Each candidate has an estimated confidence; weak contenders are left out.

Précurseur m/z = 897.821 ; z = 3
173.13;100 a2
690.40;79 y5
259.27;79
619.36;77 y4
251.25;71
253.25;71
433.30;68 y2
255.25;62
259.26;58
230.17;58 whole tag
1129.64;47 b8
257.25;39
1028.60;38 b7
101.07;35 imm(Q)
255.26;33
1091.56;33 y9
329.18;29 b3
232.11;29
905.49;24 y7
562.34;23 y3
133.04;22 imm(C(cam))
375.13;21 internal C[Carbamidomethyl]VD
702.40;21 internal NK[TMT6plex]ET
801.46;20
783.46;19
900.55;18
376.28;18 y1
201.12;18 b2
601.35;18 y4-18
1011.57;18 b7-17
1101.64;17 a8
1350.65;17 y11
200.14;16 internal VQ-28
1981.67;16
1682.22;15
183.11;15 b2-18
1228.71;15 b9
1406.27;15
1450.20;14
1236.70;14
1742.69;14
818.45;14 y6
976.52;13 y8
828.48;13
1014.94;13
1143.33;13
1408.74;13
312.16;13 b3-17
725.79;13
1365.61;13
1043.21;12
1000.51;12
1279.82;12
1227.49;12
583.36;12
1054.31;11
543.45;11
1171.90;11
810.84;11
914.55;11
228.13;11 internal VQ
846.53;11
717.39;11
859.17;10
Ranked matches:
* TVQVNK[TMT6plex]ETVIC[Carbamidomethyl]VDASQAGEGK[TMT6plex]: very high
Modifications: a TMT 6/10/11-plex tag on K6, carbamidomethylation on C11 and a TMT 6/10/11-plex tag on K21; Calculated monoisotopic mass: 2690.4315 Da; Protein: Calponin-homology (CH) domain-containing protein (MGAL_10B092334B, A0A8B6CEG0); Location: 1786-1806; Protein's organism: Mytilus galloprovincialis; Neutral mass: 2690.441 Da; Stretches of unproven order: T1-V2, V4-E7, C11-V12

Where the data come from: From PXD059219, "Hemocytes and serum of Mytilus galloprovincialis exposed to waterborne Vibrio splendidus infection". The sample was sourced from Mytilus galloprovincialis. Sample details: run type: fraction series; material: hemocytes; tmt mix: 5 control and 5 Vibrio splendidus infected pools; fraction: high pH fraction 4. Digest: trypsin. Acquired on LTQ Orbitrap Elite.